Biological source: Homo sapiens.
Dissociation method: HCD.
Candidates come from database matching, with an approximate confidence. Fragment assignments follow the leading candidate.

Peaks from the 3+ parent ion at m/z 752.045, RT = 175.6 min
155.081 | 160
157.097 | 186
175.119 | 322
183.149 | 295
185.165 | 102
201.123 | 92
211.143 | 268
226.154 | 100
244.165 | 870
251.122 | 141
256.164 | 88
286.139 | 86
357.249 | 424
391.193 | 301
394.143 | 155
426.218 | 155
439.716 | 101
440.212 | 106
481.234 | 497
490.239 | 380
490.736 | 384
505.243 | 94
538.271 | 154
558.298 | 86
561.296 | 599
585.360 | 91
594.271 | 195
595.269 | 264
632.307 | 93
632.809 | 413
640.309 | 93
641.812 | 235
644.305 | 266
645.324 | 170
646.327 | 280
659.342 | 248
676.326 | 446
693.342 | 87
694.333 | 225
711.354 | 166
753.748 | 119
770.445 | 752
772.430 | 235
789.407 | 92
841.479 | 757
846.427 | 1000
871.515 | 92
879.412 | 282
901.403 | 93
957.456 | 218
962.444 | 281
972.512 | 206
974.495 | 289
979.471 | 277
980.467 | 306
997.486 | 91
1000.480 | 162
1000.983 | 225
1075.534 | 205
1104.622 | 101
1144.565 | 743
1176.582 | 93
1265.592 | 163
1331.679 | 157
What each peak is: [(244.17, "y2"), (357.25, "y3"), (585.36, "y5"), (770.45, "y7"), (841.48, "y8"), (972.51, "y9"), (1144.57, "y11"), (711.35, "b6"), (997.49, "b9"), (641.81, "b12++"), (226.15, "y2-H2O"), (594.27, "b5-H2O"), (595.27, "b5-NH3"), (693.34, "b6-H2O"), (694.33, "b6-NH3"), (879.41, "b8-NH3"), (439.72, "b8-H2O++"), (440.21, "b8-NH3++"), (979.47, "b9-H2O"), (980.47, "b9-NH3"), (490.24, "b9-H2O++"), (490.74, "b9-NH3++"), (1265.59, "b12-NH3"), (632.81, "b12-H2O++"), (157.10, "int(VG)"), (183.15, "int(LP-CO)"), (211.14, "int(LP)"), (286.14, "int(LGD)")]
Rank 1: QAFQHVGQTLGDMAGQEVLPK, 0.90
Mods: none; Monoisotopic mass: 2253.1212 Da; Backbone bonds with an ion: 9 of 20; Order taken from the database: Q1-V6, G7-T9, G11-D12, G15-Q16, E17-V18, P20-K21